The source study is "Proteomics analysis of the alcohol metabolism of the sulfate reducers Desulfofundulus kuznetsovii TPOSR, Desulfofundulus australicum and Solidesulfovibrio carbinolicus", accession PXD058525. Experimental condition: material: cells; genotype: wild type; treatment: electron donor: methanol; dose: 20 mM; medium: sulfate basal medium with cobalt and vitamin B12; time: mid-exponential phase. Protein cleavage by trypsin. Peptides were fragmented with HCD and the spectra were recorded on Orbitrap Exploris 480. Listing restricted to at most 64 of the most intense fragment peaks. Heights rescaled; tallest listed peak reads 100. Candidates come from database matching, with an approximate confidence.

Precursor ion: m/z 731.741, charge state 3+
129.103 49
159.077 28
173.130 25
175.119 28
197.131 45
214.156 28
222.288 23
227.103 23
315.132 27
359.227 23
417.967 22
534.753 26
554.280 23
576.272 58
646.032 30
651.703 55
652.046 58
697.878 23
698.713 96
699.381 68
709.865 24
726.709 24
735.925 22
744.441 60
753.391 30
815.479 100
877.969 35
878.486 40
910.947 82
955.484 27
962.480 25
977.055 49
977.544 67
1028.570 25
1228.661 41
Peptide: VPELDAQLVAENVAAQIEKR, probability 0.90
PTMs: none | Molecular formula: C95H161N27O32 | Calculated mass: 2192.1801 Da | Bonds covered: 10 of 19 | Precursor neutral mass: 2192.201 Da
What each peak is: 175.119 is y1 | 744.441 is y6 | 815.479 is y7 | 1028.570 is y9 | 1228.661 is y11 | 877.969 is y16 2+ | 698.713 is y19 3+ | 197.131 is b2 | 554.280 is b5 | 753.391 is b7 | 315.132 is int(DAQ)